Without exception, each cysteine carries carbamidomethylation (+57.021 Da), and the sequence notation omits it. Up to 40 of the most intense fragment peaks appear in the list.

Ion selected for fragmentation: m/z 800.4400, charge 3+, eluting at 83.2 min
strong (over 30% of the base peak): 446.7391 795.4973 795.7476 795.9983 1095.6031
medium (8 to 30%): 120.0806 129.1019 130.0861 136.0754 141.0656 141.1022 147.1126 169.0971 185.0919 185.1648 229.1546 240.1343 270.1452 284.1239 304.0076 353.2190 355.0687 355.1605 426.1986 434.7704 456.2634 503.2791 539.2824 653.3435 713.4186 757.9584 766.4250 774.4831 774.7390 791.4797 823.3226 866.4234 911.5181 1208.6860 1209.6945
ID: ADPAALMASLHLLPSPTPNLEIK, probability 90%
Formula: C108H179N27O32S | Calculated mass: 2398.2930 Da | Mass error: +2.1 ppm | Share of listed intensity explained: 36% | Bonds covered: 9 of 22 | From protein: Retinal dehydrogenase 2 (ALDH1A2, O94788) | Location: 14-36 | Order not shown by the fragments: A1-P3, M7-L12, P14-S15, P16-T17, P18-I22
Explained peaks: y1-H2O (129.1019) | y1-NH3 (130.0861) | y1 (147.1126) | PAA internal (240.1343) | b3 (284.1239) | PAAL internal (353.2190) | b4 (355.1605) | b5 (426.1986) | y8 2+ (456.2634) | b6 (539.2824) | y6 (713.4186) | y8 (911.5181) | y10 (1095.6031) | y11 (1208.6860) | y11 isotope (1209.6945)

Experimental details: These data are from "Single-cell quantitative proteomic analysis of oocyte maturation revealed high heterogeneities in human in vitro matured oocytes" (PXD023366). The specimen is from Homo sapiens. The sample: material: oocyte (single cell); time: metaphase II; treatment: in vivo maturation. The proteins had been digested by trypsin. Fragment spectra were generated by HCD and measured on Q Exactive HF.